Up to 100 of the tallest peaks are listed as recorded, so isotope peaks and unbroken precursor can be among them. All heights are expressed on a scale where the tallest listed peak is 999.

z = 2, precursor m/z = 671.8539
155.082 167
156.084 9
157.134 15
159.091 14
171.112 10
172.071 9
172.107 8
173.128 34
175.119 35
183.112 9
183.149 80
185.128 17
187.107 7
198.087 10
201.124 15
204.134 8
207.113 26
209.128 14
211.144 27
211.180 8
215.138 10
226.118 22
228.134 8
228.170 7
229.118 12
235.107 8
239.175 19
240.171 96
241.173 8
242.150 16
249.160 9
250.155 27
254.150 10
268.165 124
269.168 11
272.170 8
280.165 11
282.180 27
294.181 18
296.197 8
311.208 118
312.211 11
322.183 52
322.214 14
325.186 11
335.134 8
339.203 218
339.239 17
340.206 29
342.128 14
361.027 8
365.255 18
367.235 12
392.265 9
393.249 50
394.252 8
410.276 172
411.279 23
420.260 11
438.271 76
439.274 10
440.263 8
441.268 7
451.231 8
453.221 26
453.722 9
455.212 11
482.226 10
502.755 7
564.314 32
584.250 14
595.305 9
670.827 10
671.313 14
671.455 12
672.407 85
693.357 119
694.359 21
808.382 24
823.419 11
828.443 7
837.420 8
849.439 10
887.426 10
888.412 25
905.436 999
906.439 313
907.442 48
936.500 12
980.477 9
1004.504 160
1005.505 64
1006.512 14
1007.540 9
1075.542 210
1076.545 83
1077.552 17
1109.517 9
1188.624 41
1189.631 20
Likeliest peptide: GPIAVPDEIEFR
ID confidence: 99%
PTMs: none
Elemental formula: C61H95N15O19
Theoretical neutral mass: 1341.6929 Da
Matched intensity: 82%
Bond coverage: 9 of 11
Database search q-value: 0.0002
Protein's organism: Aquifex aeolicus
Order not shown by the fragments: G1-P2, E10-F11
Identified fragments: 175.119 is y1+, 451.231 is y3+, 564.314 is y4+, 693.357 is y5+, 808.382 is y6+, 905.436 is y7+, 453.221 is y7++, 1004.504 is y8+, 502.755 is y8++, 1075.542 is y9+, 1188.624 is y10+, 155.082 is b2+, 268.165 is b3+, 339.203 is b4+, 438.271 is b5+, 887.426 is y7-H2O+, 888.412 is y7-NH3+, 250.155 is b3-H2O+, 420.260 is b5-H2O+, 240.171 is a3+, 311.208 is a4+, 410.276 is a5+, 157.134 is internal IA-CO, 171.112 is internal AV, 183.149 is internal PI-CO, 185.128 is internal IA, 211.144 is internal PI, 282.180 is internal PIA, 342.128 is internal PDE, 455.212 is internal PDEI, 156.084 is b2+ isotope, 241.173 is a3+ isotope, 269.168 is b3+ isotope, 312.211 is a4+ isotope, 340.206 is b4+ isotope, 411.279 is a5+ isotope, 439.274 is b5+ isotope, 453.722 is y7++ isotope, 694.359 is y5+ isotope, 906.439 is y7+ isotope, 907.442 is y7+ 2nd isotope, 1005.505 is y8+ isotope, 1006.512 is y8+ 2nd isotope, 1076.545 is y9+ isotope, 1077.552 is y9+ 2nd isotope, 1189.631 is y10+ isotope

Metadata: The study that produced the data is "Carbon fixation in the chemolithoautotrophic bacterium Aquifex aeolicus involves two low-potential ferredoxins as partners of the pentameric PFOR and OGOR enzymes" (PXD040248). Sample organism: Aquifex aeolicus. Experimental condition: strain: VF5; material: cells; medium: SME mineral medium with thiosulfate under H2/CO2; time: late exponential phase; extract: total protein extract (5% SDS), S-Trap digestion. Proteolysis was carried out with trypsin. Fragment spectra were generated by HCD and measured on Q Exactive.